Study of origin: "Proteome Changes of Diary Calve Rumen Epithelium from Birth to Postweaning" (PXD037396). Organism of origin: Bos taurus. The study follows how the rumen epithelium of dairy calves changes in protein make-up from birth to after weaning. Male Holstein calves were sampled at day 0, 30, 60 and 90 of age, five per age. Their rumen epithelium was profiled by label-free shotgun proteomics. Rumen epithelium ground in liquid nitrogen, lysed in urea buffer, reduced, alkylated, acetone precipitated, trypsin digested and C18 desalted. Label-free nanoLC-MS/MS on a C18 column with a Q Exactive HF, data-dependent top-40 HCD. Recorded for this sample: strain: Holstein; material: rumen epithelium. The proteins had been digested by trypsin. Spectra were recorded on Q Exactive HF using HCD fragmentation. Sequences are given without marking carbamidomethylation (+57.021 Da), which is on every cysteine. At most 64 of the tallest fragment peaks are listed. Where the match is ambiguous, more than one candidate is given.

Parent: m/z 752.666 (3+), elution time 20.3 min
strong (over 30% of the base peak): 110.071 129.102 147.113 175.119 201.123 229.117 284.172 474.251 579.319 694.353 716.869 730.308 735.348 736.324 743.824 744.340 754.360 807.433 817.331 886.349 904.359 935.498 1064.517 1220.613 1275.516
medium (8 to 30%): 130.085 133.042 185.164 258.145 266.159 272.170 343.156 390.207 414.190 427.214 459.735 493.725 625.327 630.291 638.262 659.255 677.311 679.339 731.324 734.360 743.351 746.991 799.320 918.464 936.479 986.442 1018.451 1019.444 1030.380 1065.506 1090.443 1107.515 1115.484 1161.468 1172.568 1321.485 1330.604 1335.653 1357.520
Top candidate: EREEDASSCQEQLDEFRK
Certainty: confident
Formula: C90H142N28O38S
Matched intensity: 33%
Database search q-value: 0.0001
Organism: Bos taurus
Neutral mass: 2254.976 Da
Order taken from the database: E1-D5, C9-Q10, E15-R17
Fragment matches:
129.102	y1-H2O
130.085	y1-NH3
133.042	C(cam) immonium
147.113	y1
459.735	y7-NH3 2+
579.319	y4
659.255	b5
694.353	y5
730.308	b6
746.991	parent-NH3 3+
799.320	b7-H2O
807.433	y6
817.331	b7
886.349	b8-H2O
904.359	b8
918.464	y7-NH3
935.498	y7
1064.517	y8
1321.485	b11